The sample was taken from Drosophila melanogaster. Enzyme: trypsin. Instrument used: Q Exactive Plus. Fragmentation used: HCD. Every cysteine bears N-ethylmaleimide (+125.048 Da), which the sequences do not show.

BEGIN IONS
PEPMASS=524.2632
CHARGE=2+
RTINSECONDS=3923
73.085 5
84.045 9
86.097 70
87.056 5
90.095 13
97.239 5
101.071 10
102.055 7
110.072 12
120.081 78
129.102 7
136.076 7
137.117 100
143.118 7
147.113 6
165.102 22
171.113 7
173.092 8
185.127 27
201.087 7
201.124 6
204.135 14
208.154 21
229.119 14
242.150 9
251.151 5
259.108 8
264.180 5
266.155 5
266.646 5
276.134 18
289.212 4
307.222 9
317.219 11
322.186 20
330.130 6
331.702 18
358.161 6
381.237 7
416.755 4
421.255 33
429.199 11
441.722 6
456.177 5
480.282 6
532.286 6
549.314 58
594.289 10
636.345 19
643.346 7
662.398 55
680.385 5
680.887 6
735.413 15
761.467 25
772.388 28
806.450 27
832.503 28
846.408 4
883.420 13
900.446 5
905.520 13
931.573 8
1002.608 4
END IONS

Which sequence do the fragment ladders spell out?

The neutral mass is 1046.512 Da for the 2+ precursor at m/z 524.2632.

Starting from water plus a proton (19.018), the y series reads from the C-terminus:
y1 147.113: +128.095 = K
y2 204.135: +57.022 = G
y3 317.219: +113.084 = L/I
y4 480.282: +163.063 = Y
y5 643.346: +163.064 = Y
y6 772.388: +129.042 = E
y7 900.446: +128.058 = Q
Subtracting the last y ion from MH+: 147.07 = F

The matched peptide is FQEYYLGK, calculated mass 1046.507 Da. The mass differences alone cannot distinguish L from I.

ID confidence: very high, 99%
Matched peaks: imm(F) at 120.081 | imm(L/I) at 86.097 | y6 at 772.388 | b2 at 276.134 | y2 at 204.135 | y7-NH3 at 883.420 | y3 at 317.219 | imm(Q) at 101.071 | imm(E-H2O) at 84.045 | b2-NH3 at 259.108 | imm(Y) at 136.076 | imm(E) at 102.055 | y5 at 643.346 | y1-H2O at 129.102 | y1 at 147.113 | y7-H2O^2 at 441.722 | y4 at 480.282 | y7 at 900.446 | int EYY at 456.177